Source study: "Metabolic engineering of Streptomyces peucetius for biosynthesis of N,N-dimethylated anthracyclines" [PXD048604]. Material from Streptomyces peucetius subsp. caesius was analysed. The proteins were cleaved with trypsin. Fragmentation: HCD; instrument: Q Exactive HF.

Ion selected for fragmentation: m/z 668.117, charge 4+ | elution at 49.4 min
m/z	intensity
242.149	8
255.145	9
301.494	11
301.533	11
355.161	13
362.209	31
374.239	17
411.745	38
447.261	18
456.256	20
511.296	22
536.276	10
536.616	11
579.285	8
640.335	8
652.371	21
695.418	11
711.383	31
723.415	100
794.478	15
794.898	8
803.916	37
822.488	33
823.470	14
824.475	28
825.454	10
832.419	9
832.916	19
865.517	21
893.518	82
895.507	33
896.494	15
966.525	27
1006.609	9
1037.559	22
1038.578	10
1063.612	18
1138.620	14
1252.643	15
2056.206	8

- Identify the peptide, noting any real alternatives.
  RIGEPVAVALGPGAENTAAALAEHGAVK
Estimated confidence: secure, 99%
Competing matches: none

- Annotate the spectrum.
  723.415 -> b7, 893.518 -> b9, 411.745 -> b8^2+, 803.916 -> y17^2+, 895.507 -> y9, 822.488 -> b8, 362.209 -> b7^2+, 711.383 -> y7, 824.475 -> y8, 966.525 -> y10, 511.296 -> y5, 1037.559 -> y11, 652.371 -> b6, 456.256 -> b4, 447.261 -> b9^2+, 1063.612 -> b11, 374.239 -> y4, 1252.643 -> y13, 1138.620 -> y12, 355.161 -> internal-PGAE, 536.616 -> y17^3+ isotope, 695.418 -> a7, 536.276 -> y17^3+, 1006.609 -> b10, 832.419 -> y18^2+, 794.898 -> y17-18^2+, 242.149 -> internal-AVA, 640.335 -> y6

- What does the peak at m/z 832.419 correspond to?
  That's y18^2+ at m/z 832.419, in other words the last 18 residues (GPGAENTAAALAEHGAVK), charge 2+.

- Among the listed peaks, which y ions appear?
  y4, y5, y6, y7, y8, y9, y10, y11, y12, y13, y17 and y18.

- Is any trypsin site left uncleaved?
  1 found, after R1.